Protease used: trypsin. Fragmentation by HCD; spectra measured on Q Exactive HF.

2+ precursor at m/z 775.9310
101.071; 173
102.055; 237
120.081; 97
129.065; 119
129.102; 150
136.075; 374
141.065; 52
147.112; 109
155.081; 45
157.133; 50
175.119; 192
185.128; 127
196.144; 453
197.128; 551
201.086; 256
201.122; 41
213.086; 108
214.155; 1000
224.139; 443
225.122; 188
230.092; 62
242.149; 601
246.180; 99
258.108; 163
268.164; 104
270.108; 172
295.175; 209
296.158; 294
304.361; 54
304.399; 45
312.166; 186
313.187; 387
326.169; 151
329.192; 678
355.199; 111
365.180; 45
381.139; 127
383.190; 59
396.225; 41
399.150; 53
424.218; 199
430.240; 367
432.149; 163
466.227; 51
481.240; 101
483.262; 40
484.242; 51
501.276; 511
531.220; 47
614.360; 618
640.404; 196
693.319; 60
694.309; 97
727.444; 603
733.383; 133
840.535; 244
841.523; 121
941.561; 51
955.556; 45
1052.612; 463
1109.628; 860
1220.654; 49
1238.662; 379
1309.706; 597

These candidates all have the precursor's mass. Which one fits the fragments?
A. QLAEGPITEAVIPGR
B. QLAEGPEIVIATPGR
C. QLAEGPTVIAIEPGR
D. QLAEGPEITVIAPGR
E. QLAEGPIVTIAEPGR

B.

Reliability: 95%
Fragment ions: 214.16: a2 | 1109.63: y11 | 329.19: y3 | 614.36: y6 | 242.15: b2 | 1309.71: y13 | 501.28: y5 | 1052.61: y10 | 224.14: b2-H2O | 313.19: b3 | 1238.66: y12 | 430.24: y4 | 296.16: b3-NH3 | 201.09: int(AE) | 102.06: immonium E | 295.18: b3-H2O | 424.22: b4-H2O | 175.12: y1 | 225.12: b2-NH3 | 312.17: y3-NH3 | 101.07: a1 | 258.11: int(AEG) | 185.13: int(LA) | 481.24: b5-H2O | 157.13: int(LA-CO) | 1220.65: y12-H2O | 955.56: y9 | 155.08: int(GP) | 483.26: y5-H2O